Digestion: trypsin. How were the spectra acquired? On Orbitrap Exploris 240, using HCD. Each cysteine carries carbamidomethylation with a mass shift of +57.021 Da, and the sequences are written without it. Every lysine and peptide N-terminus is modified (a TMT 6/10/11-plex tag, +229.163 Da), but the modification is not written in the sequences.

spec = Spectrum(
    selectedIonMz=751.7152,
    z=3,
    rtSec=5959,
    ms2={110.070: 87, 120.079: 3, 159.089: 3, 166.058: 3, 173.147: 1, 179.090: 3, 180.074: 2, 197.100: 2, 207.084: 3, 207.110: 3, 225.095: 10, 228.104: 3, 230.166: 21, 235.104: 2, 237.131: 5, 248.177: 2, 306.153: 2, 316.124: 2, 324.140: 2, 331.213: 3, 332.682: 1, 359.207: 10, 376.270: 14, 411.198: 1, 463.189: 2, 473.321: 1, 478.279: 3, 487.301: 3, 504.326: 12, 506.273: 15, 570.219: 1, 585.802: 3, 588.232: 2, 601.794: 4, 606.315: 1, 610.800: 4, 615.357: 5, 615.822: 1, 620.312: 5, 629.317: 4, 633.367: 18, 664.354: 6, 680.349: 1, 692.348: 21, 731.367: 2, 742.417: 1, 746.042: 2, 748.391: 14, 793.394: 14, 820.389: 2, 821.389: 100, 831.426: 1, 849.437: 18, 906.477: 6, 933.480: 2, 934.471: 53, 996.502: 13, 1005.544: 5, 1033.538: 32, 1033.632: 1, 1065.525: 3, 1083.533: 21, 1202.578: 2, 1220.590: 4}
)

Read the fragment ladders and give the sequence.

The neutral mass calculated from the precursor m/z 751.7152 and charge 3+ is 2252.124 Da.

The y series is read from the C-terminus and starts from water plus a proton (19.018):
y1 376.270: +357.252 = K(+229.16)
y2 504.326: +128.056 = Q
y3 633.367: +129.041 = E
y4 748.391: +115.024 = D
y5 849.437: +101.046 = T
y6 996.502: +147.065 = F
y7 1083.533: +87.031 = S
y8 1220.590: +137.057 = H
End of the y ladder to MH+: 1032.54 = a stretch of undetermined residues

The b series goes from the N-terminus, and its starting value is a proton (1.007):
b1 359.207: +358.200 = E with the terminal +229.16
b2 506.273: +147.066 = F
b3 692.348: +186.075 = W
b4 821.389: +129.041 = E
b5 934.471: +113.082 = L/I
b6 1033.538: +99.067 = V

The match is the peptide EFWEIVHSFTDEQK. Its calculated mass is 2252.152 Da. These steps cannot tell L from I.

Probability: 99%
Annotated peaks:
110.070,immonium H
120.079,immonium F
159.089,immonium W
197.100,int HS-CO
207.084,int HS-H2O
207.110,int SF-CO
225.095,int HS
230.166,tag ion
235.104,int SF
237.131,int VH
316.124,int WE
331.213,a1
359.207,b1
376.270,y1
463.189,int FWE
478.279,a2
487.301,y2-NH3
504.326,y2
506.273,b2
585.802,b7^2
601.794,y8-H2O^2
610.800,y8^2
615.357,y3-H2O
620.312,b8-H2O^2
629.317,b8^2
633.367,y3
664.354,a3
692.348,b3
731.367,y4-NH3
746.042,prec-NH3^3
748.391,y4
793.394,a4
821.389,b4
831.426,y5-H2O
849.437,y5
906.477,a5
934.471,b5
996.502,y6
1005.544,a6
1033.538,b6
1065.525,y7-H2O
1083.533,y7
1202.578,y8-H2O
1220.590,y8